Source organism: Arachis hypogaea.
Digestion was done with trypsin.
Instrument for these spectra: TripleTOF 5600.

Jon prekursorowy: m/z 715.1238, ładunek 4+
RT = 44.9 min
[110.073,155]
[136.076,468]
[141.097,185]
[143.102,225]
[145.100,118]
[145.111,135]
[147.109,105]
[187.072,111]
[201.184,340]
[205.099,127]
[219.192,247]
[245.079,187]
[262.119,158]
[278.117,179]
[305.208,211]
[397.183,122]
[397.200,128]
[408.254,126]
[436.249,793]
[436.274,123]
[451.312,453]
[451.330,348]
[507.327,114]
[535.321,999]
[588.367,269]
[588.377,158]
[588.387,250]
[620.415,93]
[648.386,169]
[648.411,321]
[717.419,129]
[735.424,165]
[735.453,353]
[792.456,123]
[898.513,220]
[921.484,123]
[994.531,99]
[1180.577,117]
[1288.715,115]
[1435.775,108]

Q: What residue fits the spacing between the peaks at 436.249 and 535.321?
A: The match is valine (V): gap 99.072, residue mass 99.068.

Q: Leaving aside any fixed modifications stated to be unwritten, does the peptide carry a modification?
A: Yes, the peptide bears an iTRAQ 8-plex tag on the N-terminus and an iTRAQ 8-plex tag on K20.

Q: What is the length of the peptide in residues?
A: 20 residues long.

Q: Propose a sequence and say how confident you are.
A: [iTRAQ8plex]-MVLSGEGSDEIFGGYLYFHK[iTRAQ8plex] 0.99

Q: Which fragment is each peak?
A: 451.312: y1, 588.377: y2, 735.453: y3, 898.513: y4, 1288.715: y8, 1435.775: y9, 436.249: b1, 535.321: b2, 648.411: b3, 735.424: b4, 792.456: b5, 921.484: b6, 1180.577: b9, 717.419: b4-18, 408.254: a1, 507.327: a2, 620.415: a3, 187.072: int. GE, 245.079: int. DE, 262.119: int. FGG, 110.073: Imm-H, 136.076: Imm-Y

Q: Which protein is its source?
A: Asparagine synthetase [glutamine-hydrolyzing] (Ahy_B09g098235, A0A444XRE2), residues 338 to 357; number of other genes with the same peptide: 4.